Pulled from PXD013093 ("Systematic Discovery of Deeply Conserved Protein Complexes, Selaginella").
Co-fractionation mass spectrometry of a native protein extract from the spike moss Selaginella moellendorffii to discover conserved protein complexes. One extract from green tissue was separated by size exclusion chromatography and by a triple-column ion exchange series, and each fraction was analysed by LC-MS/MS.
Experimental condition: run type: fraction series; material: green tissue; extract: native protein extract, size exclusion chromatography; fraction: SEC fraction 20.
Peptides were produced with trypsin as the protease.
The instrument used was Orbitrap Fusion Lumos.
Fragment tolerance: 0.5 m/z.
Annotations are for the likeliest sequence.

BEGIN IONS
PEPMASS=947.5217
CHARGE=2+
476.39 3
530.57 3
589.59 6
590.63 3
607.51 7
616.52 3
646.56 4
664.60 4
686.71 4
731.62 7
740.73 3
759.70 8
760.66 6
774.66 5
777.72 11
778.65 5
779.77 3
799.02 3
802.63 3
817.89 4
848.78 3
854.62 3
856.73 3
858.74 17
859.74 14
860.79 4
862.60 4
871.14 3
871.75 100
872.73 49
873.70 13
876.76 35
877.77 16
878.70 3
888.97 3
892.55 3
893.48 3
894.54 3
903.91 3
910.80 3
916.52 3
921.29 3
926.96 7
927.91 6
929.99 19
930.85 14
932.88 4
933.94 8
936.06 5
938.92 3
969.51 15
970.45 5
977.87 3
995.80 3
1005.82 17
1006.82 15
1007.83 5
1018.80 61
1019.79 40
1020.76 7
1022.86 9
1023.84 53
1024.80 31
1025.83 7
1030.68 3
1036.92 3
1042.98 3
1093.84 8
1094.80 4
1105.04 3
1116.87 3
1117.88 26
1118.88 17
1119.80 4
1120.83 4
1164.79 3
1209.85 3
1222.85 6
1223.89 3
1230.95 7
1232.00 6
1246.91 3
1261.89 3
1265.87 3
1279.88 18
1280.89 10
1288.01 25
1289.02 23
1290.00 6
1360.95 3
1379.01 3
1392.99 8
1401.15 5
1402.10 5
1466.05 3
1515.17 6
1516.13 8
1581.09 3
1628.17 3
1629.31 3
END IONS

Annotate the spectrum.
476.39 b4-H2O, 530.57 y4, 589.59 b5-H2O, 607.51 b5, 646.56 b6-H2O, 664.60 b6, 759.70 b7-H2O, 774.66 y6, 777.72 b7, 778.65 b7 13C, 848.78 a8, 858.74 b8-H2O, 871.75 y7, 872.73 y7 13C, 876.76 b8, 877.77 b8 13C, 995.80 a9, 1005.82 b9-H2O, 1018.80 y8, 1019.79 y8 13C, 1023.84 b9, 1024.80 b9 13C, 1117.88 y9, 1118.88 y9 13C, 1120.83 b10, 1230.95 y10, 1232.00 y10 13C, 1288.01 y11, 1289.02 y11 13C, 1515.17 y13, 1628.17 y14, 1629.31 y14 13C

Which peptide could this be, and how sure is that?
#1 EHLNLGLVFPPFQNIR (high, 99%)

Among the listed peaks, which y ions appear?
y4, y6, y7, y8, y9, y10, y11, y13 and y14.